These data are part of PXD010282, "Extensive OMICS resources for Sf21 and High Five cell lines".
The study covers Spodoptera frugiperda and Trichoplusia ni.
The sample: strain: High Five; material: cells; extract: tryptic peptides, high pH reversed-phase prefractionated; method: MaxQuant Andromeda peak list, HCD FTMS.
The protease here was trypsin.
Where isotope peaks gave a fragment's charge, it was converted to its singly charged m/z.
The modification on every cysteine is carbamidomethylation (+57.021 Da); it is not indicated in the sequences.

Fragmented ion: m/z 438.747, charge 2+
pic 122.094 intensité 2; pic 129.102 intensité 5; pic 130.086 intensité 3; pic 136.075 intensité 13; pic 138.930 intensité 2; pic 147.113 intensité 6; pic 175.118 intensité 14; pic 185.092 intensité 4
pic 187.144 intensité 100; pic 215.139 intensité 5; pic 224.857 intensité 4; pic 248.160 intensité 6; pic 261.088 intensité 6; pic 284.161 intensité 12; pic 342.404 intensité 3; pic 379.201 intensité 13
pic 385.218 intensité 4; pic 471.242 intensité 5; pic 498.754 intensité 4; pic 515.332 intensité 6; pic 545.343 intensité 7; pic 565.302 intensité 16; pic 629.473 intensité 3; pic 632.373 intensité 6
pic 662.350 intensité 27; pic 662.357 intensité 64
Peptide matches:
1) TLPSVMTK (95%)
PTMs: none; Explained intensity: 69%; Bonds covered: 5 of 7; Protein: Flavin-containing monooxygenase (LOC113494838, A0A7E5VLR0); Observed mass: 875.479 Da
Interpreted peaks:
y1 +K: 147.11
y2 +T: 248.16
y3 +M: 379.20
y5 +SV: 565.30
y6 +P: 662.36
b2 +TL: 215.14
y1-H2O: 129.10
y1-NH3: 130.09
a2: 187.14
internal-PS: 185.09
internal-PSV: 284.16